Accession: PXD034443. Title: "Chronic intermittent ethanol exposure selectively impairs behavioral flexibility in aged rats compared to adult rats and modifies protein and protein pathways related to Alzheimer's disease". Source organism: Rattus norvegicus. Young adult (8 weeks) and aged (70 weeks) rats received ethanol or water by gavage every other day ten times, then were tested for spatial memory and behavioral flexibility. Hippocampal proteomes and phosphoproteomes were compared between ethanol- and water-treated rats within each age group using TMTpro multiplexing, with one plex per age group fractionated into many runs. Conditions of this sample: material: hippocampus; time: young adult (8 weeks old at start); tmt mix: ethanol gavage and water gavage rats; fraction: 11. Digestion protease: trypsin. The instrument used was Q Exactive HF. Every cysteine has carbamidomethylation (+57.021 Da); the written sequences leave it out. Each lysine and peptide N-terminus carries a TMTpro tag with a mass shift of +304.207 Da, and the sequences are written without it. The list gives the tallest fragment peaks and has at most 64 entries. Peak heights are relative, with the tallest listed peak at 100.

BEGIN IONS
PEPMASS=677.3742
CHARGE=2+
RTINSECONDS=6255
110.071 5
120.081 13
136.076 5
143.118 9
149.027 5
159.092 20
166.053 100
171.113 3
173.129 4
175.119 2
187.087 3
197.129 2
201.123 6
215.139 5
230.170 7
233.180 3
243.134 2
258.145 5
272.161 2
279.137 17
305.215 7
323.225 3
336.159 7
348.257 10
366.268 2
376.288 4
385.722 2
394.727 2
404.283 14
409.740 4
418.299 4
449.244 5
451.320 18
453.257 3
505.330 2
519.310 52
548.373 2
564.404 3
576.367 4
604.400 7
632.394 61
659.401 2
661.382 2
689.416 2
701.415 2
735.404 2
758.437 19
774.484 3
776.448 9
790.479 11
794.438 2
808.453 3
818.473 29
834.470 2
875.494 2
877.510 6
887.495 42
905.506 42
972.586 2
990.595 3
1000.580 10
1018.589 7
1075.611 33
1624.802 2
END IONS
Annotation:
ion	m/z
y1+	166.053
y2+	279.137
y3+	336.159
y4+	449.244
b1+	404.283
b2+	519.310
b3+	632.394
b4+	818.473
b5+	905.506
b6+	1018.589
b7+	1075.611
y2-CH4SO+	215.139
y3-CH4SO+	272.161
b5-H2O+	887.495
b6-H2O+	1000.580
a1+	376.288
a3+	604.400
a4+	790.479
a5+	877.510
a6+	990.595
internal LG-CO	143.118
internal LG	171.113
internal SL-CO	173.129
internal SL	201.123
internal SLG	258.145
imm W	159.092
intact tag	305.215
ID: VDIWSLGIM(ox)
Chance of being right: 99%
Modifications: oxidation on M9 | Elemental formula: C56[13C]7H101N11[15N]2O17S | Bond coverage: 8 of 8 | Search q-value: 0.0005 | Precursor neutral mass: 1352.734 Da | Order not shown by the fragments: none